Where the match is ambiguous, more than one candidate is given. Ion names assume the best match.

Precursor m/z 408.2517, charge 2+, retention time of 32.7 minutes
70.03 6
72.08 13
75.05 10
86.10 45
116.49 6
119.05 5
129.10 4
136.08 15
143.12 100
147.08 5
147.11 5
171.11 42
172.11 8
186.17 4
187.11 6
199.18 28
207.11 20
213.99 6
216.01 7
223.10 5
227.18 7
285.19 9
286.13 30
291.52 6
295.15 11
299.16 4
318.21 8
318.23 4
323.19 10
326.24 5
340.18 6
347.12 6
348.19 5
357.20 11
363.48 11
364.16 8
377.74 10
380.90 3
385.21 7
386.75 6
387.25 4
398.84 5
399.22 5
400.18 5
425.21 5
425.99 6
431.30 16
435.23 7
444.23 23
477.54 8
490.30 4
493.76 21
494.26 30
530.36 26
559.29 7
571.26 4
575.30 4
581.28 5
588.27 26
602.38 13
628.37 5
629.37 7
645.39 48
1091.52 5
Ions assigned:
y1	147.11
y2	318.21
y3	431.30
y4	530.36
y5	645.39
y5 2+	323.19
b2	171.11
b3	286.13
b4	385.21
y1-H2O	129.10
y5-NH3	628.37
a2	143.12
int IK[Carbamyl]	285.19
imm. V	72.08
imm. L/I	86.10
Likeliest peptide: GIDVIK[Carbamyl]K
How sure: 85%
Modified residues: carbamylation on K6
Elemental formula: C36H66N10O11
Theoretical neutral mass: 814.4913 Da
Mass error: -2.9 ppm
Bonds covered: 5 of 6
Source protein: Glutamine synthetase (L484_001109, W9SNP7)

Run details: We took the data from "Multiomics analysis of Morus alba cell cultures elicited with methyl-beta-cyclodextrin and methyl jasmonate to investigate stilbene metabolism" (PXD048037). This one is from Morus alba. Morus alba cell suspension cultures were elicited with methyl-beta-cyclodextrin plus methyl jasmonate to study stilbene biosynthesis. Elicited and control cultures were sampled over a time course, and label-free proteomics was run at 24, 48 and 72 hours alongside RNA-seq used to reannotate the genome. Experimental condition: material: suspension culture cells; extract: total protein, phenol extraction, tryptic digest. Cleaved with trypsin. Tandem mass spectra were obtained on 6550 iFunnel Q-TOF LC/MS by means of CID fragmentation.